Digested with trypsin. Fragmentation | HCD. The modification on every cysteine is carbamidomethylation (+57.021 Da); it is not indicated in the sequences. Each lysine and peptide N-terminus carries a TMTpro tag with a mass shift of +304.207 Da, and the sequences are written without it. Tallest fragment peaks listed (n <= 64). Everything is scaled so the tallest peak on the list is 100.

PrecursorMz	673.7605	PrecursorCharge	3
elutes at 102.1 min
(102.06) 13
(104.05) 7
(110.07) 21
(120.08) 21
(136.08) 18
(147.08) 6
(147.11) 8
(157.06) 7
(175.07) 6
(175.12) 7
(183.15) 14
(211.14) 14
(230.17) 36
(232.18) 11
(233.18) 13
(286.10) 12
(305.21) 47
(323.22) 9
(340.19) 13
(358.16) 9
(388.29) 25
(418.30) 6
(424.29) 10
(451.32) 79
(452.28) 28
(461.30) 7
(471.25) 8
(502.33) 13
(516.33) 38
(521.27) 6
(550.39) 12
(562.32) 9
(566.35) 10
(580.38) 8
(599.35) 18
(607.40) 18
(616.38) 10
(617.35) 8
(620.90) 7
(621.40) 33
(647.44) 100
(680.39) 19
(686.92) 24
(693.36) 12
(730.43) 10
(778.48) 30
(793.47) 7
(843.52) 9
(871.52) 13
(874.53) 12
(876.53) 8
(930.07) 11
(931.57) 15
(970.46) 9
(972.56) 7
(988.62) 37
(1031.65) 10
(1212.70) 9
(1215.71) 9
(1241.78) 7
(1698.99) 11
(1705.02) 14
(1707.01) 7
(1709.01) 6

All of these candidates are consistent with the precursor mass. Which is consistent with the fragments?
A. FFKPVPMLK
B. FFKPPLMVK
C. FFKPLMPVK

It's C: FFKPLMPVK.

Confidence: 0.99
Peak assignments: [(104.05, "imm(M)"), (120.08, "imm(F)"), (183.15, "int PL-CO"), (211.14, "int PL"), (305.21, "whole tag"), (424.29, "a1"), (451.32, "y1"), (452.28, "b1"), (516.33, "b3++"), (550.39, "y2"), (580.38, "int FK"), (599.35, "b2"), (621.40, "b5++"), (647.44, "y3"), (686.92, "b6++"), (778.48, "y4"), (988.62, "y6"), (1031.65, "b3"), (1241.78, "b5")]